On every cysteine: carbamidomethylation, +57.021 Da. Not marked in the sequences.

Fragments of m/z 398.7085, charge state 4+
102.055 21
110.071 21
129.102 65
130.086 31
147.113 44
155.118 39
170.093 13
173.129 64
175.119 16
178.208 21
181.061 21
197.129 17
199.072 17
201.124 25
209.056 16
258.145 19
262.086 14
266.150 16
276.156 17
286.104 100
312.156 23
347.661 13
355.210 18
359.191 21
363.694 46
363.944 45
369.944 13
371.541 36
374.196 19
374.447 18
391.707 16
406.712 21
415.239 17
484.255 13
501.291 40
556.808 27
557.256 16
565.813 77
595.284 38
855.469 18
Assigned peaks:
mz,ion
147.11,y1 +K
276.16,y2 +E
501.29,y8++
565.81,y9++ +E
415.24,y10+++ +I
262.09,b2 +NM(+15.99)
129.10,y1-H2O
130.09,y1-NH3
258.15,y2-H2O
556.81,y9-H2O++
102.06,immonium E
Suggested sequence: NM(+15.99)SIEAQRKEIEK (confidence 99%)
PTMs: oxidation on M2 | Observed mass: 1590.805 Da | Stretches of unproven order: N1-M2, A6-I11

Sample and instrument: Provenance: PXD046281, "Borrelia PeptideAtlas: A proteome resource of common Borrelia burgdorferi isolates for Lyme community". The sample originates from Borreliella burgdorferi. The sample: run type: fraction series; strain: B31-5A4; extract: total proteome, high pH reversed-phase fractionation; fraction: fraction 10.